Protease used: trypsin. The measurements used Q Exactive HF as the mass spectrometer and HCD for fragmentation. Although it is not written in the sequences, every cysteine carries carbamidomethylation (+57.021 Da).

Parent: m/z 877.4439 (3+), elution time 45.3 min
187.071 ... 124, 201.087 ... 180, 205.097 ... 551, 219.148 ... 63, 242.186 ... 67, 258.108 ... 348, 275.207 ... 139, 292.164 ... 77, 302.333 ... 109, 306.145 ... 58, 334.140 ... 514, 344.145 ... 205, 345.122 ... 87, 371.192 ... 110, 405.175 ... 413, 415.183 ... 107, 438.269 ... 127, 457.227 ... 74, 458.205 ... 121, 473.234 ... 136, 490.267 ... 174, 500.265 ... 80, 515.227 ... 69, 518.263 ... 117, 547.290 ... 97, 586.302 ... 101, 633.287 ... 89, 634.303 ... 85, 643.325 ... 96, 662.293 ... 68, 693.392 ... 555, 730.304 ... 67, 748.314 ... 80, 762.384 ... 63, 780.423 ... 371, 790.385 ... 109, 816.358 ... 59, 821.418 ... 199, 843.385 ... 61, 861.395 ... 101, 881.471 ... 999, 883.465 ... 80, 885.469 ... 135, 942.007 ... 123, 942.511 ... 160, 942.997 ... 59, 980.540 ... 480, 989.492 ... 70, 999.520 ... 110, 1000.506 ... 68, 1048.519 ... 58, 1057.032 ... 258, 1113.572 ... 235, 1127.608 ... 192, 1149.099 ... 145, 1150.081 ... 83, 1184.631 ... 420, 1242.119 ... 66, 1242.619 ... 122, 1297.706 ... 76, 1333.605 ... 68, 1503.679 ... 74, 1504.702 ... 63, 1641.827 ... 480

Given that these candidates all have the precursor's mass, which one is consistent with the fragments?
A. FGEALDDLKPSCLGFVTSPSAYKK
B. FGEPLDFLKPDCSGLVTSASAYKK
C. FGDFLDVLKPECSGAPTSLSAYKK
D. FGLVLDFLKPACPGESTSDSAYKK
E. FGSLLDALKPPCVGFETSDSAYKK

A. Ion matches (b and y): 28 for A, 7 for B, 5 for C, 5 for D and 9 for E.

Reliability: 99%
Peak annotations: 187.071 GE internal, 201.087 EA internal, 205.097 b2, 242.186 LK internal, 258.108 GEA internal, 275.207 y2, 292.164 YK internal, 306.145 a3, 334.140 b3, 344.145 LDD internal, 345.122 PSC internal, 371.192 GEAL internal, 405.175 b4, 415.183 ALDD internal, 438.269 y3, 457.227 LDDL internal, 458.205 PSCL internal, 490.267 a5, 515.227 PSCLG internal, 518.263 b5, 547.290 PSAYK internal, 633.287 b6, 662.293 PSCLGF internal, 693.392 y6, 730.304 b7-H2O, 748.314 b7, 780.423 y7, 821.418 y15 2+, 843.385 b8-H2O, 861.395 b8, 881.471 y8, 885.469 y16 2+, 942.007 y17 2+, 942.511 y17 2+ M+1, 980.540 y9, 989.492 b9, 999.520 y18 2+, 1048.519 y19-NH3 2+, 1057.032 y19 2+, 1113.572 y20 2+, 1127.608 y10, 1149.099 y21 2+, 1184.631 y11, 1242.119 y23 2+, 1242.619 b23 2+, 1297.706 y12, 1333.605 b12, 1641.827 y15